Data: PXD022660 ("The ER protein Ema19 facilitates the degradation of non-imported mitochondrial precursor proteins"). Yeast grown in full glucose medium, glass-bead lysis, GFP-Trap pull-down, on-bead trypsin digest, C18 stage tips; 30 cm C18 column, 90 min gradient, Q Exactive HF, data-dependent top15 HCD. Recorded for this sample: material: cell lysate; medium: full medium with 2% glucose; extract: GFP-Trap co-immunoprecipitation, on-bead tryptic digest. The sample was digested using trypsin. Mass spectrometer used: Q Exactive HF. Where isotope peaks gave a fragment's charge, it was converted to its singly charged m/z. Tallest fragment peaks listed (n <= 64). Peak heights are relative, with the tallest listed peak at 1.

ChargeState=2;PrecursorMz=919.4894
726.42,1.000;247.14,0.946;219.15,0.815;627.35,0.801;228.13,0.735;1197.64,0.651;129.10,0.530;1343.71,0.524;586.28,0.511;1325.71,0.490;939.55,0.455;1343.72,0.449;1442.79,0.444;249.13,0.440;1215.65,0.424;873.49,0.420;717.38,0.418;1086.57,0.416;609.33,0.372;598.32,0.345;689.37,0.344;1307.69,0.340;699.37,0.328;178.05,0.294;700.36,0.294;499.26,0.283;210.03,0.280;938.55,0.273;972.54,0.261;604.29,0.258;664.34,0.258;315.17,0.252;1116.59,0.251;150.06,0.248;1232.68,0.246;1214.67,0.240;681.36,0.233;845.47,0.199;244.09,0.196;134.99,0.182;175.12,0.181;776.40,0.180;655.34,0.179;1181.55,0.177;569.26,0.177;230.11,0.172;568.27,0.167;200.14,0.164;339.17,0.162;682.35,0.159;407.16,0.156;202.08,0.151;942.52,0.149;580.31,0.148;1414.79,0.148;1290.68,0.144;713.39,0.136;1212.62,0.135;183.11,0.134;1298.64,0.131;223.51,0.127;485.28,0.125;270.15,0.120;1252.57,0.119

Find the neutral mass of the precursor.
The calculation (m/z − 1.00728) × 2 returns 1836.964 Da.

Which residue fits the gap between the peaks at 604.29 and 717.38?
The observed gap, 113.09, agrees with the residue mass of leucine or isoleucine (L/I), 113.08.

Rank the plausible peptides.
#1 INSSTTIKPTATQVFVM | firm, 99%

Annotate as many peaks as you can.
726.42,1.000 unassigned;247.14,0.946 unassigned;219.15,0.815 unassigned;627.35,0.801 unassigned;228.13,0.735 b2;1197.64,0.651 b12-18;129.10,0.530 unassigned;1343.71,0.524 unassigned;586.28,0.511 b6-18;1325.71,0.490 b13-18;939.55,0.455 unassigned;1343.72,0.449 b13;1442.79,0.444 b14;249.13,0.440 y2;1215.65,0.424 b12;873.49,0.420 unassigned;717.38,0.418 b7;1086.57,0.416 unassigned;609.33,0.372 y11-17(2+);598.32,0.345 int(PTATQV);689.37,0.344 unassigned;1307.69,0.340 unassigned;699.37,0.328 b7-18;178.05,0.294 unassigned;700.36,0.294 unassigned;499.26,0.283 unassigned;210.03,0.280 unassigned;938.55,0.273 unassigned;972.54,0.261 unassigned;604.29,0.258 b6;664.34,0.258 unassigned;315.17,0.252 b3;1116.59,0.251 unassigned;150.06,0.248 y1;1232.68,0.246 unassigned;1214.67,0.240 unassigned;681.36,0.233 unassigned;845.47,0.199 b8;244.09,0.196 unassigned;134.99,0.182 unassigned;175.12,0.181 unassigned;776.40,0.180 unassigned;655.34,0.179 unassigned;1181.55,0.177 unassigned;569.26,0.177 unassigned;230.11,0.172 unassigned;568.27,0.167 unassigned;200.14,0.164 a2;339.17,0.162 unassigned;682.35,0.159 unassigned;407.16,0.156 unassigned;202.08,0.151 unassigned;942.52,0.149 b9;580.31,0.148 unassigned;1414.79,0.148 a14;1290.68,0.144 unassigned;713.39,0.136 b14-17(2+);1212.62,0.135 unassigned;183.11,0.134 unassigned;1298.64,0.131 unassigned;223.51,0.127 unassigned;485.28,0.125 unassigned;270.15,0.120 int(PTA);1252.57,0.119 unassigned

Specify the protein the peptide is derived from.
Histidine--tRNA ligase, mitochondrial (HTS1, P07263, Saccharomyces cerevisiae), residues 415 to 431.

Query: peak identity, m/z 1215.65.
You are looking at b12 at m/z 1215.65, which corresponds to the first 12 residues (INSSTTIKPTAT), charge 1+.